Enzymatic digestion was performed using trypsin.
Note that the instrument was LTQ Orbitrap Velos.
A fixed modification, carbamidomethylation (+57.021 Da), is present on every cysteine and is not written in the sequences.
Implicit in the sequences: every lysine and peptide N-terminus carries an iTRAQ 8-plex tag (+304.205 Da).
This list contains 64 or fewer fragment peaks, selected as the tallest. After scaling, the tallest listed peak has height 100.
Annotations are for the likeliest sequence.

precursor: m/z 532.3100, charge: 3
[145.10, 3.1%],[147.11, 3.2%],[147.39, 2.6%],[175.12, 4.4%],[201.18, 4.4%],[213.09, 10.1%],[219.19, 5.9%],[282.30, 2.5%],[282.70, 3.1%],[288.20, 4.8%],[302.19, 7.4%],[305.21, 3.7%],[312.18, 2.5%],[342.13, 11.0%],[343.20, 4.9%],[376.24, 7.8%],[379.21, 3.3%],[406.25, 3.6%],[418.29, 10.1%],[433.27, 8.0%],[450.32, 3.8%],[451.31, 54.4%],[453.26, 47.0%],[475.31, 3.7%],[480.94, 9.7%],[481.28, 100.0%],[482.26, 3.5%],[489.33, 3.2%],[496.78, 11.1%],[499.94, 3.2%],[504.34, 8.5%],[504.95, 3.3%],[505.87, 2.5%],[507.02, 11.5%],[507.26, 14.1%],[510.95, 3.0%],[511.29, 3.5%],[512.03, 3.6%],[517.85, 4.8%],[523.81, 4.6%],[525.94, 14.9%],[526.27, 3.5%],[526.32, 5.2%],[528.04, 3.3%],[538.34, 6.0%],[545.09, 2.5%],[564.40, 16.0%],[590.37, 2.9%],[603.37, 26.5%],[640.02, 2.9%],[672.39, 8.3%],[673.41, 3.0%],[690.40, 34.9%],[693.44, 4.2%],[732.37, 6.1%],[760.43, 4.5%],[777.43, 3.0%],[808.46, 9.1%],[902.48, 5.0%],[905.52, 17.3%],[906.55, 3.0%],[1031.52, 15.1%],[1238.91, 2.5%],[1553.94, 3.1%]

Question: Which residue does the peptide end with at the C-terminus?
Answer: Lysine (K).

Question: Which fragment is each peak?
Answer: y1 +K at 451.31, y2 +L at 564.40, y2++ at 282.70, y3 +E at 693.44, y4 +D at 808.46, y5 +P at 905.52, y5++ at 453.26, y6++ +S at 496.78, b1 +A at 376.24, b2 +G at 433.27, b4 +VA at 603.37, b5 +S at 690.40, b7 +PD at 902.48, b8 +E at 1031.52, b5-H2O at 672.39, a3 at 504.34, PD internal at 213.09, PDE internal at 342.13, whole tag at 305.21

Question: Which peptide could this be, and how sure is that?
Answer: {"AGVASPDELK": "99%"}

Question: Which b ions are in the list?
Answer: b1, b2, b4, b5, b7 and b8.

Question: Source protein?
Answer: Rhodanese domain-containing protein (PTTT1_LOCUS42403, A0A8J9TCP9), residues 6 to 15.

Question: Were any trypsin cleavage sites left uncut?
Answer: Missed cleavages: none.

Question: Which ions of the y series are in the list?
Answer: y1, y2, y3, y4, y5 and y6.